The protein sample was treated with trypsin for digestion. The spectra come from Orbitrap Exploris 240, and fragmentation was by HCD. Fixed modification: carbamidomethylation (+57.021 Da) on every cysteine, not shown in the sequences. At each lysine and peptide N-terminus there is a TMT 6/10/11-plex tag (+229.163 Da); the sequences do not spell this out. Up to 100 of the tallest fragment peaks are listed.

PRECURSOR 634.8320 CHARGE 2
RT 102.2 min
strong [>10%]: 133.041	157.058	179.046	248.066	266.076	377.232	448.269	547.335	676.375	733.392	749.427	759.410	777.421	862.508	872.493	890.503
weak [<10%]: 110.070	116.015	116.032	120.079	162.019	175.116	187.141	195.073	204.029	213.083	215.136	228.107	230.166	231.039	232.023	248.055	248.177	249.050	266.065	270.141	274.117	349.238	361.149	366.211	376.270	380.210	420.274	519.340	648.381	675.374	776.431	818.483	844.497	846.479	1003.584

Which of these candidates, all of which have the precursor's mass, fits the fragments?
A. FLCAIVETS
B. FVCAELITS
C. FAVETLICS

Answer C: FAVETLICS. b and y ions matched in the spectrum: 1 for A, 1 for B and 8 for C.

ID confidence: 99%
Peaks accounted for:
Imm-F 120.079
Imm-C(cam) 133.041
int(TL-CO) 187.141
int(TL) 215.136
tag ion 230.166
y2-H2O 248.066
y2 266.076
int(IC) 274.117
a1 349.238
y3-H2O 361.149
b1 377.232
a2 420.274
b2 448.269
a3 519.340
b3 547.335
a4 648.381
b4 676.375
a5 749.427
b5-H2O 759.410
b5 777.421
a6 862.508
b6-H2O 872.493
b6 890.503
b7 1003.584